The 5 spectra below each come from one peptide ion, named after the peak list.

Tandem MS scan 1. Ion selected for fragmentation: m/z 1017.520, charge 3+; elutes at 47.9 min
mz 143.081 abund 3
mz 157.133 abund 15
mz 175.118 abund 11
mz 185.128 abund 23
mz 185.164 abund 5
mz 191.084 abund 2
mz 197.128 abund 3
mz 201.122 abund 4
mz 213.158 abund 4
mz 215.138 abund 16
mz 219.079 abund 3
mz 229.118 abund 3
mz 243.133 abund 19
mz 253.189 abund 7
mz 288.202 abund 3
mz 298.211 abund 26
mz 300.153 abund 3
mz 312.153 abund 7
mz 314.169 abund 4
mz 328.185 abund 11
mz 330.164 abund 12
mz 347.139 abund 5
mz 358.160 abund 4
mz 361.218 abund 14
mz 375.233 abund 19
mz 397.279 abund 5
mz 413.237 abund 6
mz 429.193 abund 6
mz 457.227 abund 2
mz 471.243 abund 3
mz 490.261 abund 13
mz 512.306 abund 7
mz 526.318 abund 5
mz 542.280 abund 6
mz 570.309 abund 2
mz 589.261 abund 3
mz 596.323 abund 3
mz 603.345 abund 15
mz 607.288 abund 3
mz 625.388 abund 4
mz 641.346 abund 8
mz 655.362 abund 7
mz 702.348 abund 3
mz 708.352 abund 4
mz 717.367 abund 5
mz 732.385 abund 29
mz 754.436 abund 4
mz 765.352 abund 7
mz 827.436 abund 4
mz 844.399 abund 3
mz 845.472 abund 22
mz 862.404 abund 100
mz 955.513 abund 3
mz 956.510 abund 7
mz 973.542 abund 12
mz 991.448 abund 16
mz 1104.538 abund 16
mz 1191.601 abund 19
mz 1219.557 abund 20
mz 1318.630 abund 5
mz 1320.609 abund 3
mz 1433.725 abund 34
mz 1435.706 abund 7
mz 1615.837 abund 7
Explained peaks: 175.118 is y1 +R; 361.218 is y3 +SV; 607.288 is y5 +MD; 765.352 is y7 +GT; 862.404 is y8 +P; 991.448 is y9 +E; 1104.538 is y10 +L; 1219.557 is y11 +D; 1318.630 is y12 +V; 1615.837 is y15 +AIL; 844.399 is y8-H2O; 298.211 is internal AIL; 328.185 is internal LVD; 358.160 is internal DLE; 397.279 is internal AILV; 457.227 is internal VDLE
Call: (ac)-YNEATGNKYVPRAILVDLEPGTMDSVR
Match confidence: 90%
Modifications: acetylation on the N-terminus
Calculated mass: 3049.5179 Da
Matched intensity: 38%
From protein: Tubulin beta-2B chain (TUBB2B, Q9BVA1)
Measured neutral mass: 3049.538 Da

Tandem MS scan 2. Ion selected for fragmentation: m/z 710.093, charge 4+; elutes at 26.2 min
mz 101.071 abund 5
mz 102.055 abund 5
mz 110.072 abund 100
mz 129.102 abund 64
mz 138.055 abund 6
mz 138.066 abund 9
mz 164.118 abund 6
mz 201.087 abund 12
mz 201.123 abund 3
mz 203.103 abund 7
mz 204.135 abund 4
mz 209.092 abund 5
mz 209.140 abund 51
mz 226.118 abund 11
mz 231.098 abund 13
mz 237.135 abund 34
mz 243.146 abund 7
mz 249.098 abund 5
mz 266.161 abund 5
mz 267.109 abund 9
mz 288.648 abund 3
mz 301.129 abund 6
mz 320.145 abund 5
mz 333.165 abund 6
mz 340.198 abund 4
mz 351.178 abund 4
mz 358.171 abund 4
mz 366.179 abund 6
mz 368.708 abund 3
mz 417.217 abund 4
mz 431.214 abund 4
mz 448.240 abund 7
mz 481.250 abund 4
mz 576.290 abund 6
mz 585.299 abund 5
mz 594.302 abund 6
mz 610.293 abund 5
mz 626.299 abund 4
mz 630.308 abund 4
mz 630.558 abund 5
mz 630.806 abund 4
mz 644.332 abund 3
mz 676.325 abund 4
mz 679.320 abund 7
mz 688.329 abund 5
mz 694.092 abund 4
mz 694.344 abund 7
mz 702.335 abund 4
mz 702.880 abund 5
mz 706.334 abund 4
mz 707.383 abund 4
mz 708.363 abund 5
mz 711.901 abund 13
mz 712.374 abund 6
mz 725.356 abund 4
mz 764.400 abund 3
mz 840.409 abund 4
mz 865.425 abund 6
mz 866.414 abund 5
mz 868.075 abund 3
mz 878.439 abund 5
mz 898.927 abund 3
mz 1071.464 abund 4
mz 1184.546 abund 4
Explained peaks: 320.145 is y3 +TEA; 448.240 is y4 +K; 585.299 is y5 +H; 1071.464 is y9; 1184.546 is y10 +L; 237.135 is b2 +HV; 351.178 is b3 +N; 594.302 is b5 +KD; 707.383 is b6 +L; 764.400 is b7 +G; 201.087 is y2-H2O; 431.214 is y4-NH3; 333.165 is b3-H2O; 576.290 is b5-H2O; 288.648 is b5-H2O^2; 209.140 is a2; 694.092 is p-CH4SO^4; 203.103 is internal TE-CO; 231.098 is internal TE; 243.146 is internal NK; 266.161 is internal HK; 358.171 is internal NKD; 481.250 is internal NHKT; 102.055 is immonium E; 110.072 is immonium H; 694.344 is p-CH4SO^4+i
Call: HVNKDLGNM(ox)EENKKLEENNHKTEA
Match confidence: 90%
Modifications: oxidation on M9
Calculated mass: 2836.3410 Da
Matched intensity: 54%
From protein: CD166 antigen (ALCAM, Q13740)
Measured neutral mass: 2836.343 Da

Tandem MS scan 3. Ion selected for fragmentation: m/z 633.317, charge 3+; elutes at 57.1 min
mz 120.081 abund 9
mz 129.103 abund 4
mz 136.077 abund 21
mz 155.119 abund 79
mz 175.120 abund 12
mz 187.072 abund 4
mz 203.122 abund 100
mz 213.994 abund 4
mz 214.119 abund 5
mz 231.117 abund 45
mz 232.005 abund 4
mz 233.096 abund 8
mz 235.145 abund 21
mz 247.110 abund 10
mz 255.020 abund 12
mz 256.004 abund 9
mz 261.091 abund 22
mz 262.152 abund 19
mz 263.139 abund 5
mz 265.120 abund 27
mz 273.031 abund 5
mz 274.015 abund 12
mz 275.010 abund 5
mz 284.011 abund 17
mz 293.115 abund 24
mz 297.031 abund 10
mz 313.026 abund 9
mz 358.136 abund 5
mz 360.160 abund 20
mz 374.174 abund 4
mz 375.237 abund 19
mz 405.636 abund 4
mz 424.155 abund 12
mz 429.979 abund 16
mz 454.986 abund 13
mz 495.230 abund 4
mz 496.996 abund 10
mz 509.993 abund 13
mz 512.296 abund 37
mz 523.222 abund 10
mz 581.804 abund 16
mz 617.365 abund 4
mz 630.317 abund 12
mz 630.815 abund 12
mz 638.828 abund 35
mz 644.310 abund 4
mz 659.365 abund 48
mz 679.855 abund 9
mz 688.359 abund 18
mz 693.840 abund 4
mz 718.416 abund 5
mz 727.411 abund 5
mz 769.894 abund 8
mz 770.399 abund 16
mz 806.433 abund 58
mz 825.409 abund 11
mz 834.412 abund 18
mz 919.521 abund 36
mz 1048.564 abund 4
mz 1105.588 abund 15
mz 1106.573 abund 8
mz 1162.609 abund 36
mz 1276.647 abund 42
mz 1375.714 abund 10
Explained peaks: 175.120 is y1 +R; 262.152 is y2 +S; 375.237 is y3 +L; 512.296 is y4 +H; 659.365 is y5 +F; 806.433 is y6 +F; 919.521 is y7 +L; 1048.564 is y8 +E; 1105.588 is y9 +G; 1162.609 is y10 +G; 581.804 is y10^2; 1276.647 is y11 +N; 638.828 is y11^2; 1375.714 is y12 +V; 688.359 is y12^2; 769.894 is y13^2 +Y; 834.412 is y14^2 +E; 231.117 is b2 +VM; 360.160 is b3 +E; 523.222 is b4 +Y; 630.317 is y11-NH3^2; 679.855 is y12-NH3^2; 825.409 is y14-H2O^2; 203.122 is a2; 495.230 is a4; 187.072 is internal GE; 214.119 is internal VN; 233.096 is internal ME-CO; 235.145 is internal YV-CO; 261.091 is internal ME; 263.139 is internal YV; 265.120 is internal EY-CO; 293.115 is internal EY; 358.136 is internal NGGE; 424.155 is internal MEY; 120.081 is immonium F; 136.077 is immonium Y; 630.815 is y11-NH3^2+i
Call: VMEYVNGGELFFHLSR
Match confidence: 99%
Modifications: none
Calculated mass: 1896.9193 Da
Matched intensity: 74%
From protein: RAC-gamma serine/threonine-protein kinase (AKT3, Q9Y243)
Measured neutral mass: 1896.929 Da

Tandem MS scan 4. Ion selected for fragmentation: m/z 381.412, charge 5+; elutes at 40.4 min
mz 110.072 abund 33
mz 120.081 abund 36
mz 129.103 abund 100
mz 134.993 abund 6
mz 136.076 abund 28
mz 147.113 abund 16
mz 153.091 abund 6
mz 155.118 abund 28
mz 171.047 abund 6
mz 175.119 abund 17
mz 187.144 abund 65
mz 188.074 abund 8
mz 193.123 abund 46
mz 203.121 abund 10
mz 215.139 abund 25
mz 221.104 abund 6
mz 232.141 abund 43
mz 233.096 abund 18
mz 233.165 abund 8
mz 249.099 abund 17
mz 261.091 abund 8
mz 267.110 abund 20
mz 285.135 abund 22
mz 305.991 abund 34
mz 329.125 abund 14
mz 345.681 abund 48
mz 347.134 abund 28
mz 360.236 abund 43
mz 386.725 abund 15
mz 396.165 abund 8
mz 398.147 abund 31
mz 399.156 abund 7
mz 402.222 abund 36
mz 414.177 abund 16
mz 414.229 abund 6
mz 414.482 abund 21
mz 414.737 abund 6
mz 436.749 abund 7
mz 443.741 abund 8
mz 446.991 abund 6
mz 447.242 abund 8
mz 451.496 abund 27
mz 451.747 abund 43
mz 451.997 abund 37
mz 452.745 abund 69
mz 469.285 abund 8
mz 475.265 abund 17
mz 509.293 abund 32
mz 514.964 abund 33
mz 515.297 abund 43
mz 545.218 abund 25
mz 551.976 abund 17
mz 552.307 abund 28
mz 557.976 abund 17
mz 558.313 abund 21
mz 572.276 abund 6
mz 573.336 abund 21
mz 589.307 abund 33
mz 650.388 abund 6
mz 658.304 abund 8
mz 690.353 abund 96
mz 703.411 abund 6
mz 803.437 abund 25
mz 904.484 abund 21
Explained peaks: 175.119 is y1 +R; 232.141 is y2 +G; 360.236 is y3 +K; 475.265 is y4 +D; 589.307 is y5 +N; 690.353 is y6 +T; 345.681 is y6^2; 803.437 is y7 +I; 402.222 is y7^2; 904.484 is y8 +T; 452.745 is y8^2; 509.293 is y9^2 +I; 573.336 is y10^2 +K; 557.976 is b15^3; 572.276 is y5-NH3; 558.313 is b15^3+i
Call: (carb)-RSTGKANKITITNDKGR
Match confidence: 90%
Modifications: carbamylation on the N-terminus
Calculated mass: 1902.0395 Da
Matched intensity: 35%
From protein: Heat shock 70 kDa protein 6 (HSPA6, P17066)
Measured neutral mass: 1902.024 Da

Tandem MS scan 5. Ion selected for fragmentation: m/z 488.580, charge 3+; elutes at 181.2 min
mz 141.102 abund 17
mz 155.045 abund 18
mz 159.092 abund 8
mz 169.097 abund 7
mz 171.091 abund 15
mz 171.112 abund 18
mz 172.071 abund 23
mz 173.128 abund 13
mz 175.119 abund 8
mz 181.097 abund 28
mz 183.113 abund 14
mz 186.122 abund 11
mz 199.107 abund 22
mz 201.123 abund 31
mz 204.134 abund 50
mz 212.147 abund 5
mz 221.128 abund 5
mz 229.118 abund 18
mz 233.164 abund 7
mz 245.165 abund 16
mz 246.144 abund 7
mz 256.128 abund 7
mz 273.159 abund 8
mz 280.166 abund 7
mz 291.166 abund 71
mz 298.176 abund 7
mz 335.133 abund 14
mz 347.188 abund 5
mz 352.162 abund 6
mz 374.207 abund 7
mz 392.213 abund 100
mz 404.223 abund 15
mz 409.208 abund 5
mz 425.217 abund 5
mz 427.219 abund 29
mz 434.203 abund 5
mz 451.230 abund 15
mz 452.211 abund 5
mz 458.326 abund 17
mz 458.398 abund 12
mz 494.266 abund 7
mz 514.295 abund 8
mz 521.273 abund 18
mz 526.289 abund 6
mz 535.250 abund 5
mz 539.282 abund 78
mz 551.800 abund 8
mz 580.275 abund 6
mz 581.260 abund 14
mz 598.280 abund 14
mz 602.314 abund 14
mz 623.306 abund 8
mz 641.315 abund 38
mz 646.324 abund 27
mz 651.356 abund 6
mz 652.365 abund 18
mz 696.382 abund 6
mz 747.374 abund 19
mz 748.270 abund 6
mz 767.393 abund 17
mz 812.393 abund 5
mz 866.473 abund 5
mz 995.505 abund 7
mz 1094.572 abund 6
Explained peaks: 204.134 is y2 +KG; 291.166 is y3 +S; 392.213 is y4 +T; 539.282 is y5 +F; 652.365 is y6 +L; 767.393 is y7 +D; 995.505 is y9 +EV; 1094.572 is y10 +V; 172.071 is b2 +GN; 598.280 is b6; 186.122 is y2-H2O; 273.159 is y3-H2O; 374.207 is y4-H2O; 521.273 is y5-H2O; 425.217 is y8-NH3^2; 155.045 is b2-NH3; 352.162 is b4-H2O; 451.230 is b5-H2O; 452.211 is b5-NH3; 580.275 is b6-H2O; 581.260 is b6-NH3; 171.112 is internal PT-CO; 173.128 is internal TV-CO; 181.097 is internal PT-H2O; 183.113 is internal TV-H2O; 199.107 is internal PT; 201.123 is internal TV; 229.118 is internal VE; 280.166 is internal PTV-H2O; 298.176 is internal PTV; 427.219 is internal PTVE; 526.289 is internal PTVEV; 641.315 is internal PTVEVD
Call: GNPTVEVDLFTSKG
Match confidence: 90%
Modifications: none
Calculated mass: 1462.7304 Da
Matched intensity: 71%
From protein: Alpha-enolase (ENO1, P06733)
Measured neutral mass: 1462.718 Da

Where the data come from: The sample analysed here came from Homo sapiens. Fragmentation mode: HCD.